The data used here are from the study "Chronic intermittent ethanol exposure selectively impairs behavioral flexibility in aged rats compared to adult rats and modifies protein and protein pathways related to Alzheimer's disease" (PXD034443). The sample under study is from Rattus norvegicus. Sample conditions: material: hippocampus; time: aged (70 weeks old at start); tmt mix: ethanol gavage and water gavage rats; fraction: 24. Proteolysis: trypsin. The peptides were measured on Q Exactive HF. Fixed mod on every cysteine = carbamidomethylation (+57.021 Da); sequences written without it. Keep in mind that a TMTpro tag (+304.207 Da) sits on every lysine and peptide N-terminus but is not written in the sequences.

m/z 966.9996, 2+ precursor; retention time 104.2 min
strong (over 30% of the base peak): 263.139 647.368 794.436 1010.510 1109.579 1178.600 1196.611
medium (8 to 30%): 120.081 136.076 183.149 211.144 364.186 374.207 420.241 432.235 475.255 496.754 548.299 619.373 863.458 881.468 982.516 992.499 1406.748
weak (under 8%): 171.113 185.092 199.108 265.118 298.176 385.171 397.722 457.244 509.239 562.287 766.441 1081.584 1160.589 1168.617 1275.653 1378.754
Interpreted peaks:
120.081 → F immonium
136.076 → Y immonium
171.113 → int(TP-CO)
183.149 → int(PL-CO)
185.092 → int(SP)
199.108 → int(TP)
211.144 → int(PL)
263.139 → y2
265.118 → int(YT)
298.176 → int(SPL)
364.186 → y3
374.207 → int(PLY)
420.241 → b1
475.255 → int(PLYT)
509.239 → y4-H2O
548.299 → b2
619.373 → a3
647.368 → b3
766.441 → a4
794.436 → b4
863.458 → b5-H2O
881.468 → b5
982.516 → a6
992.499 → b6-H2O
1010.510 → b6
1081.584 → a7
1109.579 → b7
1168.617 → a8
1178.600 → b8-H2O
1196.611 → b8
1275.653 → b9-H2O
1378.754 → a10
1406.748 → b10
Suggested sequence: DQVFSEVSPLYTPF
Confidence: 99%
Lower-ranked matches: none
Modified residues: only the fixed ones
Chemical formula: C85[13C]7H134N16[15N]2O27
Theoretical neutral mass: 1931.9841 Da
Error: +0.3 ppm
Bond coverage: 11 of 13
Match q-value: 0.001
Precursor neutral mass: 1931.985 Da
Cleavage: one end was not made by the enzyme